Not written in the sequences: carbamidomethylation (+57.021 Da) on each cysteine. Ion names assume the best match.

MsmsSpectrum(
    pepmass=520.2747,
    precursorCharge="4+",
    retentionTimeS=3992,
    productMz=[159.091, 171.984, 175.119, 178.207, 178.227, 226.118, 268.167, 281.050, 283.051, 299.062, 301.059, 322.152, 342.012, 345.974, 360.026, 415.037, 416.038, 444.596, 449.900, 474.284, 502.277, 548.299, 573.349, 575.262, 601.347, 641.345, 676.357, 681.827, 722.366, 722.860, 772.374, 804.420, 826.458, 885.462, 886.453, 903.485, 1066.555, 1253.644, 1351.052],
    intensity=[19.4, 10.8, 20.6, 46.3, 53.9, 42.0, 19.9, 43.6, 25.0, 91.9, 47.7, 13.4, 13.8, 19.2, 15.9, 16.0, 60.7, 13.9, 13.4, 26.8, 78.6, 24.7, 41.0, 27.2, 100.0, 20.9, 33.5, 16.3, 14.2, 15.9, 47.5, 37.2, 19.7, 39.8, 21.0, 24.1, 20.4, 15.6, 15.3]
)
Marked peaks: y1 at 175.119 | y3 at 548.299 | y4 at 676.357 | y5 at 804.420 | y6 at 903.485 | y7 at 1066.555 | b4 at 502.277 | b5 at 601.347 | b7 at 826.458 | y6-NH3 at 886.453 | a4 at 474.284 | a5 at 573.349 | internal PQWY at 575.262 | imm. W at 159.091
Leading candidate: RPTFVPQWYVQQMK(gg)R 99%
Elemental formula: C95H144N28O23S; Monoisotopic mass: 2077.0680 Da; Bonds covered: 9 of 14; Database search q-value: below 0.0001; Source protein: Zinc finger CCCH-type antiviral protein 1 (ZC3HAV1, Q7Z2W4); Position in protein: 682-696; Species: Homo sapiens

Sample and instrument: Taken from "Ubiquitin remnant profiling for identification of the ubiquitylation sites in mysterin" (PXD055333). The sample comes from Homo sapiens. Sample conditions: strain: HEK293T; material: cells; genotype: mysterin RING finger and ATPase mutant (H4014N/K2426A/K2775A) overexpression; extract: K-ε-GG ubiquitin remnant peptide enrichment. The digest was prepared with trypsin. The peptide ions were fragmented by HCD; the mass spectrometer was Orbitrap Fusion Lumos.